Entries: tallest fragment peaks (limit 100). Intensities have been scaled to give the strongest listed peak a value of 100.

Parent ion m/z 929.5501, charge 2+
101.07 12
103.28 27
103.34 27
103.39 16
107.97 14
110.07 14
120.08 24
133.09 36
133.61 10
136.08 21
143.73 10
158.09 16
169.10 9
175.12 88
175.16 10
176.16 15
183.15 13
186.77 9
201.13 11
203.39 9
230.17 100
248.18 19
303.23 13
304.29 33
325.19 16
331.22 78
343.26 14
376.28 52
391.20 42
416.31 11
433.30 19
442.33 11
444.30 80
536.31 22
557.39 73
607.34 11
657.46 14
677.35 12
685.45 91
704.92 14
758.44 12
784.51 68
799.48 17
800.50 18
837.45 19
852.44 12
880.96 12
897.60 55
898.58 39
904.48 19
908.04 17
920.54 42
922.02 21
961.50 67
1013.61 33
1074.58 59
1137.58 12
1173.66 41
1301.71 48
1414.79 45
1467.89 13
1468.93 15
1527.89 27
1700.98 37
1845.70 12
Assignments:
175.12 y1
391.20 y3
904.48 y8
961.50 y9
1074.58 y10
1173.66 y11
1301.71 y12
1414.79 y13
1527.89 y14
331.22 b1
444.30 b2
557.39 b3
685.45 b4
784.51 b5
897.60 b6
1467.89 b12
158.09 y1-17
303.23 a1
416.31 a2
920.54 p-18^2
101.07 Imm-Q
230.17 intact tag
Interpretation: [+229.1629]-TLLQVLGGTLLESER (0.99)
Modified residues: a TMT 6/10/11-plex tag on the N-terminus
Chemical formula: C79[13C]4H145N20[15N]O26
Theoretical neutral mass: 1857.0774 Da
Precursor error: +4.4 ppm
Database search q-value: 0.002
Organism: Rattus norvegicus
Observed mass: 1857.086 Da
Order not shown by the fragments: G8-E12, S13-E14

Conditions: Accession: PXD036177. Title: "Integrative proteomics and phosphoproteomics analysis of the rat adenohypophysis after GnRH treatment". Sample organism: Rattus norvegicus. Conditions of this sample: material: adenohypophysis; multiplexed conditions: negative control and GnRH (gonadorelin) treated. Digestion was done with trypsin. Measured on Q Exactive HF (HCD).